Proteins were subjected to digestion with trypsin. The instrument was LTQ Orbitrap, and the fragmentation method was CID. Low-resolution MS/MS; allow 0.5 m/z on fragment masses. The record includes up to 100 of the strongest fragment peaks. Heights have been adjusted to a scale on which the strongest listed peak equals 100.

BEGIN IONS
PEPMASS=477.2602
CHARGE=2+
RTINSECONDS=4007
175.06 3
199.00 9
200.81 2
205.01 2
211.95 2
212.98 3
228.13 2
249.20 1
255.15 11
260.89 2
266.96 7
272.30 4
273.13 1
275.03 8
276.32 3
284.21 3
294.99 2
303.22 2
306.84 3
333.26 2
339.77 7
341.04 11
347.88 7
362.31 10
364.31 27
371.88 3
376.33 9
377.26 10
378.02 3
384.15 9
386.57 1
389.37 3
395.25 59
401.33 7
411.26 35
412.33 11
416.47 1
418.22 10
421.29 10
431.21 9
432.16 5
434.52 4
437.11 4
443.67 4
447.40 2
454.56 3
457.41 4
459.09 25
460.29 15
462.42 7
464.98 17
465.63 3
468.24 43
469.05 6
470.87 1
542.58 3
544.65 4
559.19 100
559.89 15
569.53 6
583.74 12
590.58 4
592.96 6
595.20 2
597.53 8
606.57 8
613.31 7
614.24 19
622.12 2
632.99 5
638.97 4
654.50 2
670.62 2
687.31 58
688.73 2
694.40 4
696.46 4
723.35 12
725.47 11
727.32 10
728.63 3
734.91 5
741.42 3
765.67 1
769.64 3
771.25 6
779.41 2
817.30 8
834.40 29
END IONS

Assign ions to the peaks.
212.98 → b2
266.96 → y2
341.04 → b3
395.25 → y3
468.24 → p-H2O++
559.19 → b5
613.31 → y5
687.31 → b6
723.35 → y6-H2O
741.42 → y6
817.30 → b7-NH3
834.40 → b7

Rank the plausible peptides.
  LVQAFQFT (high)

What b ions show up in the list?
b2, b3, b5, b6 and b7.

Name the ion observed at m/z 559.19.
Ion b5 is the peak at m/z 559.19: the first 5 residues (LVQAF), charge 1+.

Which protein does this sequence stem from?
Peroxiredoxin-1 (PRDX1, Q06830), residues 159 to 166.

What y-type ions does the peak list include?
y2, y3, y5 and y6.